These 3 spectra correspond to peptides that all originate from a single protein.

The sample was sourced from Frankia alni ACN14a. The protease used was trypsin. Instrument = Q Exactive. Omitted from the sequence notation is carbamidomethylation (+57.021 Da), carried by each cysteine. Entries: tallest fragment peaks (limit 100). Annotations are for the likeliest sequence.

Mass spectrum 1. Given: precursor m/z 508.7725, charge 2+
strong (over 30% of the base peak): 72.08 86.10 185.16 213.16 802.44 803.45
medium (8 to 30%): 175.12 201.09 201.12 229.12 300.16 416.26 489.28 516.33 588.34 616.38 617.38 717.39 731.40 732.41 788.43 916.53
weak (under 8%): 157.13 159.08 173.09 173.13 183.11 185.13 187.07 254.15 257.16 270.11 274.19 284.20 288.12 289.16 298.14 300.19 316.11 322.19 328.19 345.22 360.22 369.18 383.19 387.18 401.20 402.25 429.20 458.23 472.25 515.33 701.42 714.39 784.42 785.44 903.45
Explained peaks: 175.12 -> y1, 289.16 -> y3, 402.25 -> y4, 489.28 -> y5, 588.34 -> y6, 717.39 -> y7, 788.43 -> y8, 903.45 -> y9, 229.12 -> b2, 300.16 -> b3, 429.20 -> b4, 472.25 -> y5-NH3, 201.12 -> a2, 401.20 -> a4, 300.19 -> internal-VSI, 316.11 -> internal-DAE, 387.18 -> internal-AEVS, 72.08 -> imm(V), 86.10 -> imm(L/I)
Call: LDAEVSIGGR (99%)
Apparently also in the isolation window: VLADTVAAVR (2+, m/z 507.80): 213.16 -> b2, 274.19 -> y2, 284.20 -> b3, 345.22 -> y3, 416.26 -> y4, 515.33 -> y5, 616.38 -> y6, 731.40 -> y7, 802.44 -> y8

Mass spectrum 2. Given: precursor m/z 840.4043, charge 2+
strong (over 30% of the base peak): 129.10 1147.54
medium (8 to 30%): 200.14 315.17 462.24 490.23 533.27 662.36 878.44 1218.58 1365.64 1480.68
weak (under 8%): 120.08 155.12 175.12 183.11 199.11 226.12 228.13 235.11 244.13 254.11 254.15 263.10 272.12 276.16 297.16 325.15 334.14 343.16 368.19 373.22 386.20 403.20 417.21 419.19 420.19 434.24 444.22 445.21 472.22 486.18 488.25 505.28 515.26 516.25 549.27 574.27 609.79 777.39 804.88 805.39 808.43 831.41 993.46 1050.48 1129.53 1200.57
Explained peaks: 175.12 -> y1, 276.16 -> y2, 549.27 -> y4, 662.36 -> y5, 777.39 -> y6, 878.44 -> y7, 993.46 -> y8, 1050.48 -> y9, 1147.54 -> y10, 574.27 -> y10++, 1365.64 -> y12, 1480.68 -> y13, 804.88 -> y14++, 200.14 -> b2, 315.17 -> b3, 462.24 -> b4, 533.27 -> b5, 1218.58 -> b12, 609.79 -> b12++, 1129.53 -> y10-H2O, 183.11 -> b2-NH3, 297.16 -> b3-H2O, 444.22 -> b4-H2O, 445.21 -> b4-NH3, 515.26 -> b5-H2O, 516.25 -> b5-NH3, 1200.57 -> b12-H2O, 434.24 -> a4, 505.28 -> a5, 831.41 -> parent-H2O++, 226.12 -> internal-APG, 235.11 -> internal-DF-CO, 244.13 -> internal-KD, 263.10 -> internal-DF, 334.14 -> internal-DFA, 486.18 -> internal-PGDTD, 488.25 -> internal-LSWT, 120.08 -> imm(F), 805.39 -> y14++ isotope
Call: AKDFAPGDTDLSWTR (99%)

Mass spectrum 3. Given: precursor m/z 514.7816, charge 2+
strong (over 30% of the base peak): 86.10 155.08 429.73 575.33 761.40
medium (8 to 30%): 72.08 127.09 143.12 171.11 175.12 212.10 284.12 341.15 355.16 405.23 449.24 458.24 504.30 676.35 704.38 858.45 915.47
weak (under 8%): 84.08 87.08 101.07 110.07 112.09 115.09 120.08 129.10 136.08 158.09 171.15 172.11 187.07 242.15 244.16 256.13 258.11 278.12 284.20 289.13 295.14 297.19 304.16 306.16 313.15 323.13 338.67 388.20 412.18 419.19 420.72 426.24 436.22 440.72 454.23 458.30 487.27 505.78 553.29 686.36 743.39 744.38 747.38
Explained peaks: 175.12 -> y1, 306.16 -> y2, 405.23 -> y3, 504.30 -> y4, 575.33 -> y5, 704.38 -> y6, 761.40 -> y7, 858.45 -> y8, 429.73 -> y8++, 915.47 -> y9, 458.24 -> y9++, 171.11 -> b2, 454.23 -> b5, 158.09 -> y1-NH3, 289.13 -> y2-NH3, 388.20 -> y3-NH3, 487.27 -> y4-NH3, 686.36 -> y6-H2O, 743.39 -> y7-H2O, 744.38 -> y7-NH3, 420.72 -> y8-H2O++, 449.24 -> y9-H2O++, 436.22 -> b5-H2O, 143.12 -> a2, 426.24 -> a5, 505.78 -> parent-H2O++, 127.09 -> internal-GP-CO, 155.08 -> internal-GP, 187.07 -> internal-GE, 212.10 -> internal-GPG, 258.11 -> internal-GEA, 284.12 -> internal-PGE, 341.15 -> internal-GPGE, 355.16 -> internal-PGEA, 553.29 -> internal-PGEAVV, 72.08 -> imm(V), 86.10 -> imm(L/I), 112.09 -> imm(R-NH3)
Call: LGPGEAVVMR (99%)

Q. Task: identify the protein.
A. OxPP cycle protein opcA (FRAAL4577, Q0RH16).

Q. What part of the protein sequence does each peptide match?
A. LDAEVSIGGR (76-85), LGPGEAVVMR (86-95), AKDFAPGDTDLSWTR (160-174).

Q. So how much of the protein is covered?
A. 35 of 401 residues; coverage 9%.